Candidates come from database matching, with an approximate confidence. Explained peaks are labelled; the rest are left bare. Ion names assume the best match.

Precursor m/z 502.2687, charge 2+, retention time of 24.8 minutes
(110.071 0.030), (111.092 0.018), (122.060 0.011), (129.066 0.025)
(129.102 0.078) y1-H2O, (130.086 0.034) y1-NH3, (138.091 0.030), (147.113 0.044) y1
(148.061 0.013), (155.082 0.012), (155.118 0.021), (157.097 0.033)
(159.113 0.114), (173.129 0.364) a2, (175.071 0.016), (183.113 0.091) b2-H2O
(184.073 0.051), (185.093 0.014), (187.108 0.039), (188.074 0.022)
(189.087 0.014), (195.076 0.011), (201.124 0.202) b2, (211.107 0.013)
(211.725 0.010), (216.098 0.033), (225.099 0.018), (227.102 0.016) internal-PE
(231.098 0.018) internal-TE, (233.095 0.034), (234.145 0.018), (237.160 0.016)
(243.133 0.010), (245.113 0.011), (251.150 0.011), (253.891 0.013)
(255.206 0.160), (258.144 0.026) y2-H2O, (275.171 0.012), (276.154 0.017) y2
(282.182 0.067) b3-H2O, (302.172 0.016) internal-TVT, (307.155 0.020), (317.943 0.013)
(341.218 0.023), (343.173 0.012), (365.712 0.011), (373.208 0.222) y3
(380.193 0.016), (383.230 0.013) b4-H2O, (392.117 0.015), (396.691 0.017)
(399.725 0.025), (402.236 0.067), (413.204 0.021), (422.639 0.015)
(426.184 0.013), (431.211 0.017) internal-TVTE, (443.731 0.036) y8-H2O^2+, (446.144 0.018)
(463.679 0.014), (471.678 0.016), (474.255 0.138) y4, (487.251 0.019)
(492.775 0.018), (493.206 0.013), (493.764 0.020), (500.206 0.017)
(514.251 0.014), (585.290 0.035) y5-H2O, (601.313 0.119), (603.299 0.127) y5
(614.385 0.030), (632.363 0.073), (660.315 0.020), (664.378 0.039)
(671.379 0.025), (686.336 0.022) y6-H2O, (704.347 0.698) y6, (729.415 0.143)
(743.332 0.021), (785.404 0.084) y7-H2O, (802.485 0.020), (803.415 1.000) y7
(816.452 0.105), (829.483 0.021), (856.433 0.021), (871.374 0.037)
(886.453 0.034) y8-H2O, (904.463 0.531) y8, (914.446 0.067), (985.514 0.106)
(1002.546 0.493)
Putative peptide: VTVTETPEK 0.99
Modified residues: none | Formula: C43H74N10O17 | Error: -0.5 ppm | Bond coverage: 8 of 8 | Protein: Mitochondrial nucleoid-associated protein 1 (MTNAP1, Q9BSJ5) | Location: 265-273 | Taxon: Homo sapiens | Observed mass: 1002.523 Da

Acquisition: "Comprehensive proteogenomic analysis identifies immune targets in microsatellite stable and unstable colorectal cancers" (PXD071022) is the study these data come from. The sample is from Homo sapiens. Conditions of this sample: material: primary tumor tissue (colon); clinical group: gastrointestinal stromal tumor; extract: HLA class I peptides (W6/32 immunoprecipitation). Was there a digestion step? No, the peptides were measured without protease treatment. What were the spectra measured on? Orbitrap Ascend.